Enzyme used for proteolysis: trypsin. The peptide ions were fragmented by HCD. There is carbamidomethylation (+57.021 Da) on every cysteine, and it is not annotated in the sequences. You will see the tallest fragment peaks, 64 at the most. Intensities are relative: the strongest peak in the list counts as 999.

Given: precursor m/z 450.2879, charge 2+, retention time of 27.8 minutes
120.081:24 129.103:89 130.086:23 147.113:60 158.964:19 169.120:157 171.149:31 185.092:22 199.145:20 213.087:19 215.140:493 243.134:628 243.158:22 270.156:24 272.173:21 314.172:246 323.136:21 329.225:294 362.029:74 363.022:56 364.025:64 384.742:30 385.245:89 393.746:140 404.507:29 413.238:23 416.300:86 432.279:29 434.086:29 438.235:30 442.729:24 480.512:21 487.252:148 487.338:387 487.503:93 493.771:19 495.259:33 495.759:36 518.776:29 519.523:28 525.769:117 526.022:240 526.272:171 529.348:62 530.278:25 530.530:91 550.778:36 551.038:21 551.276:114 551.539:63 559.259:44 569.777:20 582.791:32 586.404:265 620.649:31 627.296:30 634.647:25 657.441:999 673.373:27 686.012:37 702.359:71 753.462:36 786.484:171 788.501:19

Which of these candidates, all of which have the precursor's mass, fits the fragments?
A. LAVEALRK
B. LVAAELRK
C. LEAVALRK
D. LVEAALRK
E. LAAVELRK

Candidate C. The counts of b and y ions that match are 7 for A, 5 for B, 12 for C, 7 for D and 5 for E.

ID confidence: 99%
Assignments: y1-H2O (129.103), y1-NH3 (130.086), y1 (147.113), a2 (215.140), b2 (243.134), b3 (314.172), y6^2+ (329.225), y7-H2O^2+ (384.742), a4 (385.245), y7^2+ (393.746), b4 (413.238), y3 (416.300), y4 (487.338), y5 (586.404), y6 (657.441), b7 (753.462), y7 (786.484)